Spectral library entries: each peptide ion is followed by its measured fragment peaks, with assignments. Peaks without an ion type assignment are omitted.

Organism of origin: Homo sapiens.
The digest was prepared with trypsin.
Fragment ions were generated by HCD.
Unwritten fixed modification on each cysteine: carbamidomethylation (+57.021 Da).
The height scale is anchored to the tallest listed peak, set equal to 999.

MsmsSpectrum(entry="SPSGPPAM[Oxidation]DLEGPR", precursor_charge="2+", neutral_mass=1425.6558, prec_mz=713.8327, peak_list={157.097: (220, "a2"), 185.092: (125, "b2"), 254.114: (71, "b3-H2O"), 311.134: (129, "b4-H2O"), 329.145: (89, "b4"), 329.193: (213, "y3"), 408.181: (54, "b5-H2O"), 501.240: (88, "y9++"), 517.766: (115, "y10-CH4SO++"), 549.765: (999, "y10++"), 571.318: (101, "y5"), 578.276: (128, "y11++"), 670.312: (259, "y13++"), 681.840: (215, "precursor-CH4SO++"), 686.351: (97, "y6"), 937.477: (264, "y9-CH4SO"), 1001.473: (599, "y9"), 1098.511: (340, "y10"), 1155.533: (129, "y11"), 1242.572: (227, "y12")})
Estimated confidence: near certain, 99%